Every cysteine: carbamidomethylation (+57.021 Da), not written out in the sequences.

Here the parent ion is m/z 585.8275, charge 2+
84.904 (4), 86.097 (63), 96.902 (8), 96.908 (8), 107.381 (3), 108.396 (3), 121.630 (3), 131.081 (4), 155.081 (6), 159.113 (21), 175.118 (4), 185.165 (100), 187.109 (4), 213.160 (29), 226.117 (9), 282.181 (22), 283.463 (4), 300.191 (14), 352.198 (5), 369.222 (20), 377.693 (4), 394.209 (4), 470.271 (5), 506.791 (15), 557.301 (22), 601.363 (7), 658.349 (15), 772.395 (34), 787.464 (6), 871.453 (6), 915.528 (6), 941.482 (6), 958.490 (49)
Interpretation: VISVNTSTPPR
How sure: firm
Molecular formula: C50H87N15O17
Monoisotopic mass: 1169.6404 Da
Bond coverage: 8 of 10
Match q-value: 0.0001
Observed mass: 1169.640 Da
Order not fixed by the main ion series: V1-I2
Peak identities:
  185.165 a2
  86.097 immonium L/I
  958.490 y9
  772.395 y7
  213.160 b2
  282.181 b3-H2O
  557.301 y5
  159.113 internal SV-CO
  369.222 y3
  658.349 y6
  300.191 b3
  871.453 y8
  352.198 y3-NH3
  470.271 y4
  175.118 y1
  187.109 internal SV
  377.693 y7-H2O(2+)

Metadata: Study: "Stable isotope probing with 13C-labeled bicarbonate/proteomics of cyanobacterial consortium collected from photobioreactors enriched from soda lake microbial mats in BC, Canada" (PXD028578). Stable isotope probing with 13C-bicarbonate combined with metaproteomics was used to follow carbon transfer from the cyanobacterium Candidatus Phormidium alkaliphilum to heterotrophic members of an alkaliphilic soda-lake consortium. Cultures from a stirred photobioreactor received 2% 13C bicarbonate under a 16:8 h light:dark cycle. Samples were taken initially and at the end of each day and night over two days. Cell pellets lysed in SDT buffer with bead beating and heating; FASP tryptic digestion; nanoLC on 50 cm PepMap C18 column, 260 min gradient, Q Exactive Plus Orbitrap; 13C/12C of peptides by Calis-p. Sample details: organism: cyanobacterial consortium (Candidatus Phormidium alkaliphilum with heterotrophic bacteria); material: cell pellet; treatment: 13C-bicarbonate (2% 13C); setting: stirred photobioreactor, 16:8 h light:dark. enzyme=trypsin. These are HCD spectra.